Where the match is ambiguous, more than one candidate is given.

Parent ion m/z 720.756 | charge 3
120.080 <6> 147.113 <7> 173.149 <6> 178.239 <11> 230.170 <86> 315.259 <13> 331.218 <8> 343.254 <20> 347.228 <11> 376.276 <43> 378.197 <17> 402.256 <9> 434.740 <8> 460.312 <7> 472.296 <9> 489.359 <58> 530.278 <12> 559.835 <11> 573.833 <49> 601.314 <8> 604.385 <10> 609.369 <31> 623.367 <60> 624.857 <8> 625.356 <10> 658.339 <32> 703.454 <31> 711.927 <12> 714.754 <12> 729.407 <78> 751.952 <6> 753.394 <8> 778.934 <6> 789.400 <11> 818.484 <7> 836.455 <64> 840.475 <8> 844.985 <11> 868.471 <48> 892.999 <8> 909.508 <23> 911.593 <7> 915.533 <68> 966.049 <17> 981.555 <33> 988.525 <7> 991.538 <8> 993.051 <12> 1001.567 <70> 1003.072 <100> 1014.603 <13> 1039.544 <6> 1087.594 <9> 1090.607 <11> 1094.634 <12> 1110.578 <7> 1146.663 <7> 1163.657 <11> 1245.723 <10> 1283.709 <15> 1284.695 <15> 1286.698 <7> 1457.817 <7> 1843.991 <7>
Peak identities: 376.276 (y1), 489.359 (y2), 604.385 (y3), 703.454 (y4), 818.484 (y5), 915.533 (y6), 1014.603 (y7), 751.952 (y9++), 844.985 (y11++), 909.508 (y12++), 343.254 (b1), 472.296 (b2), 789.400 (b5), 1146.663 (b6), 573.833 (b6++), 1245.723 (b7), 623.367 (b7++), 1457.817 (b9), 729.407 (b9++), 778.934 (b10++), 836.455 (b11++), 892.999 (b12++), 315.259 (a1), 714.754 (parent-H2O+++), 230.170 (cleaved tag)
Putative peptide: [+229.1629]-IEGEMK[+229.1629]VPDVDIK[+229.1629]
Probability: 0.99
Molecular formula: C88[13C]12H169N18[15N]3O28S | Calculated monoisotopic mass: 2159.2480 Da | Explained intensity: 53% | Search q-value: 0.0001 | Protein: AHNAK nucleoprotein (AHNAK, A0ABI8ARF9) | Observed mass: 2159.246 Da | Stretches of unproven order: G3-E4

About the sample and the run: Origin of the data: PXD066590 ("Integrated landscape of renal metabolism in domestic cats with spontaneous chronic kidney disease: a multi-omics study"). This one is from Felis catus. Conditions of this sample: material: kidney medulla. Proteins were subjected to digestion with trypsin. The instrument used was Orbitrap Fusion Lumos.